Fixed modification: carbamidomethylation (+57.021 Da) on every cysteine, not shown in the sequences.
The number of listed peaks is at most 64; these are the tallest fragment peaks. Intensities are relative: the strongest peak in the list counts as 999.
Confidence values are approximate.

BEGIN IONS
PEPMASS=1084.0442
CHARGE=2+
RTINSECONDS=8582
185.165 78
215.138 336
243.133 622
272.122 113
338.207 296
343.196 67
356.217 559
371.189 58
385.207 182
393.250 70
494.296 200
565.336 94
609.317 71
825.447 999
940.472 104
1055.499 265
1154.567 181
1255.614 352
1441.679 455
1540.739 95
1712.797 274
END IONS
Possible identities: {"EILVGDVGQ(deam)TVDDPYATFVK": "95%"}
Elemental formula: C98H151N21O34
Calculated monoisotopic mass: 2166.0732 Da
Precursor error: +0.3 ppm
Explained intensity: 97%
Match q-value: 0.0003
Protein's organism: Macaca mulatta
Observed mass: 2166.074 Da
Order not shown by the fragments: E1-I2, G5-D6, G8-Q9, P14-Y15, F18-K20
Peak labels: a2+ 215.14 | b2+ 243.13 | internal VGD 272.12 | b3-H2O+ 338.21 | b3+ 356.22 | internal VGDV 371.19 | internal LVGD 385.21 | y3+ 393.25 | y4+ 494.30 | y5+ 565.34 | b6-H2O+ 609.32 | y7+ 825.45 | y8+ 940.47 | y9+ 1055.50 | y10+ 1154.57 | y11+ 1255.61 | y13+ 1441.68 | y14+ 1540.74 | y16+ 1712.80

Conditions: Species listed for the study: Macaca mulatta and Rattus norvegicus. Recorded for this sample: material: dorsolateral prefrontal cortex; time: 7 years of age; age group: young; extract: heat-stable fraction, total lysate (unenriched). Protein digestion was performed with trypsin. Instrument used: Q Exactive.